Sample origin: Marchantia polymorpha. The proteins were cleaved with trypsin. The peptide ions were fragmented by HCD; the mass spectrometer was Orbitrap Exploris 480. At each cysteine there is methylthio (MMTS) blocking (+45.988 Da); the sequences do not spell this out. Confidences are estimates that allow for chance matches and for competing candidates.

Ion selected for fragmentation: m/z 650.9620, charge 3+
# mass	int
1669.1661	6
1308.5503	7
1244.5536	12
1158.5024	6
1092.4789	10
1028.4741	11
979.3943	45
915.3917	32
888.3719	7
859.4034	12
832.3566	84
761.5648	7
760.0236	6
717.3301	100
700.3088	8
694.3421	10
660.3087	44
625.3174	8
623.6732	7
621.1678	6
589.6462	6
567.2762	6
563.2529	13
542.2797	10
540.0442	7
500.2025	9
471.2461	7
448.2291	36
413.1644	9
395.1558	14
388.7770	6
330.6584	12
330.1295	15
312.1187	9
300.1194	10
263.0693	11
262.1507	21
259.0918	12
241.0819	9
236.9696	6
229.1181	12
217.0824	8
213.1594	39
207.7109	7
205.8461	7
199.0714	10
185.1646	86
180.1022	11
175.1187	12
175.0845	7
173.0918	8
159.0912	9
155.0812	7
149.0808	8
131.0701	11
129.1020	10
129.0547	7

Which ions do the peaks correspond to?
y1 +R at 175.1187, y2 +S at 262.1507, y3 +W at 448.2291, y4 +D at 563.2529, y5 +P at 660.3087, y5²⁺ at 330.6584, y6 +G at 717.3301, y7 +D at 832.3566, y8 +M(ox) at 979.3943, y9 +I at 1092.4789, y11 +SE at 1308.5503, b2 +IV at 213.1594, b4 +EE at 471.2461, b5 +A at 542.2797, b8 +TSE at 859.4034, y6-NH3 at 700.3088, y8-CH4SO at 915.3917, y9-CH4SO at 1028.4741, y11-CH4SO at 1244.5536, b6-H2O at 625.3174, a2 at 185.1646, int GP at 155.0812, int AT at 173.0918, int SE-H2O at 199.0714, int SE at 217.0824, int VE at 229.1181, int EE-H2O at 241.0819, int EE at 259.0918, int M(ox)D at 263.0693, int EEA-H2O at 312.1187, int EEA at 330.1295, imm(W) at 159.0912

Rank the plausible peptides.
IVEEATSEIM(ox)DGPDWSR, 0.99

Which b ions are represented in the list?
b2, b4, b5 and b8.

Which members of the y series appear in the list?
y1, y2, y3, y4, y5, y6, y7, y8, y9 and y11.

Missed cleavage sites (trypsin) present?
No missed cleavages.

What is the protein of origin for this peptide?
VHS domain-containing protein (AXG93_638s1330, A0A176W539), residues 257 to 273 (not unique: other genes encoding it, 1).